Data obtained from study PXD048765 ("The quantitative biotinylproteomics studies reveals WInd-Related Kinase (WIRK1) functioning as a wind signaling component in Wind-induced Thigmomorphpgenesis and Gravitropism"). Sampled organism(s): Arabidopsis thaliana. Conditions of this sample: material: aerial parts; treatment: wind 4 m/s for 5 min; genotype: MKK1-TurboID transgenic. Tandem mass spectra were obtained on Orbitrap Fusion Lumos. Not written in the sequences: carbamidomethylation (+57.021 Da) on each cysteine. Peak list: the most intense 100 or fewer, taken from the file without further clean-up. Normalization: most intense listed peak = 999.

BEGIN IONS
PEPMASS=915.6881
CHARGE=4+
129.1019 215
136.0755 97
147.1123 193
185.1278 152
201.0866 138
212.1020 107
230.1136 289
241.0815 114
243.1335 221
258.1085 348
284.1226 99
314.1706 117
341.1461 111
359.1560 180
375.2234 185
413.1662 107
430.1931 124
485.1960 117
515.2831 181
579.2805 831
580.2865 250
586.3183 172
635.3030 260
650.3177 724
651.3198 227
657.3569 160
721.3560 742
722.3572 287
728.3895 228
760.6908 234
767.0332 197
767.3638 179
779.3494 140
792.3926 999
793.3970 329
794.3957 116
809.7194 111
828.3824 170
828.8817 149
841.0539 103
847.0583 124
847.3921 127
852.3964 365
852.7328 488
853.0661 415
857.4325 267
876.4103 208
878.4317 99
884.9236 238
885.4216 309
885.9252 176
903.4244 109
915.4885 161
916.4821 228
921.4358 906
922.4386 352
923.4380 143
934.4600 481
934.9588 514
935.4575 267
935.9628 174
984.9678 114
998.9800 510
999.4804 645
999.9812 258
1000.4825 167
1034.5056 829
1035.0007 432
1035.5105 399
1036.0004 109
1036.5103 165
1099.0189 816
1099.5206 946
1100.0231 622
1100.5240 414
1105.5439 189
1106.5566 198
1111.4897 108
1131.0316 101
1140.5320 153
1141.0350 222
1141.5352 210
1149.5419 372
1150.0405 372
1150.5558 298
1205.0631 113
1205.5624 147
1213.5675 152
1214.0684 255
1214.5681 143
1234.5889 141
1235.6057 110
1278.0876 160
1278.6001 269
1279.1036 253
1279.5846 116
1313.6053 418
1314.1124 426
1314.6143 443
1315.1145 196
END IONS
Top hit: DLKYDPSENEDLHVLVEAETQEALEAAAGM(ox)VEK, confident, 99%
Modified residues: oxidation on M30 | Chemical formula: C156H247N39O60S | Monoisotopic mass: 3658.7196 Da | Share of listed intensity explained: 88% | Bond coverage: 17 of 32 | Stretches of unproven order: D1-D5, P6-V14, A18-E19, G29-M30, V31-E32
Fragment annotation: 129.1019 = y1-H2O, 136.0755 = imm(Y), 147.1123 = y1, 185.1278 = internal AL, 201.0866 = internal EA, 212.1020 = internal TQ-H2O, 230.1136 = internal TQ, 243.1335 = internal LE, 258.1085 = internal QE, 314.1706 = internal EAL, 341.1461 = internal ETQ-H2O, 359.1560 = internal ETQ, 375.2234 = y3, 430.1931 = internal AETQ, 515.2831 = y5-CH4SO, 579.2805 = y5, 580.2865 = y5 isotope, 586.3183 = y6-CH4SO, 635.3030 = b5, 650.3177 = y6, 651.3198 = y6 isotope, 657.3569 = y7-CH4SO, 721.3560 = y7, 722.3572 = y7 isotope, 728.3895 = y8-CH4SO, 792.3926 = y8, 793.3970 = y8 isotope, 794.3957 = y8 2nd isotope, 828.3824 = b14++, 828.8817 = b14++ isotope, 852.3964 = b22+++, 852.7328 = b22+++ isotope, 853.0661 = b22+++ 2nd isotope, 857.4325 = y9-CH4SO, 876.4103 = b15-NH3++, 884.9236 = b15++, 885.4216 = b15++ isotope, 885.9252 = b15++ 2nd isotope, 903.4244 = y9-H2O, 921.4358 = y9, 922.4386 = y9 isotope, 923.4380 = y9 2nd isotope, 934.4600 = b16++, 934.9588 = b16++ isotope, 935.4575 = b16++ 2nd isotope, 935.9628 = b16++ 3rd isotope, 998.9800 = b17++, 999.4804 = b17++ isotope, 999.9812 = b17++ 2nd isotope, 1000.4825 = b17++ 3rd isotope, 1034.5056 = y10, 1035.5105 = y10 isotope, 1036.5103 = y10 2nd isotope, 1099.0189 = b19++, 1099.5206 = b19++ isotope, 1100.0231 = b19++ 2nd isotope, 1100.5240 = b19++ 3rd isotope, 1105.5439 = y11, 1106.5566 = y11 isotope, 1140.5320 = b20-H2O++, 1141.0350 = b20-H2O++ isotope, 1141.5352 = b20-H2O++ 2nd isotope, 1149.5419 = b20++, 1150.0405 = b20++ isotope, 1150.5558 = b20++ 2nd isotope, 1213.5675 = b21++, 1214.0684 = b21++ isotope, 1214.5681 = b21++ 2nd isotope, 1234.5889 = y12, 1235.6057 = y12 isotope, 1278.0876 = b22++, 1278.6001 = b22++ isotope, 1279.1036 = b22++ 2nd isotope, 1279.5846 = b22++ 3rd isotope, 1313.6053 = b23++, 1314.1124 = b23++ isotope, 1314.6143 = b23++ 2nd isotope, 1315.1145 = b23++ 3rd isotope